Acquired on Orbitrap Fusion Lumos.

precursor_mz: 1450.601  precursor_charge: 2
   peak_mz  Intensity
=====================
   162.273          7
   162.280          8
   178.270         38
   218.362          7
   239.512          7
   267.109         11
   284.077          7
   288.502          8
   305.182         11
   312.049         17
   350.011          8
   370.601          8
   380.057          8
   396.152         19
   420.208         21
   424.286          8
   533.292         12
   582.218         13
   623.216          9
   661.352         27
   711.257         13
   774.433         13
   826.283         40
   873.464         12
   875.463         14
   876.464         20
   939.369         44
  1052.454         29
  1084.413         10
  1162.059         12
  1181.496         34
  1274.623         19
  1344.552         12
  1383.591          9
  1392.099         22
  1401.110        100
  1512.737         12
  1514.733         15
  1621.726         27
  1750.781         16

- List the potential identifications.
  [Acetyl]-SHEGEEDLLEYS[Phospho]DNEQEIQIDASK 99%

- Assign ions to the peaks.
  939.369,b8
826.283,b7
1181.496,b10
1052.454,b9
1621.726,y14-H3PO4
661.352,y6
420.208,y4
1274.623,y11
396.152,b3
1750.781,y15-H3PO4
582.218,b5
774.433,y7
711.257,b6
533.292,y5
1344.552,b11
267.109,b2
305.182,y3

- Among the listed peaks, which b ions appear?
  b2, b3, b5, b6, b7, b8, b9, b10 and b11.

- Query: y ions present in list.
  y3, y4, y5, y6, y7 and y11.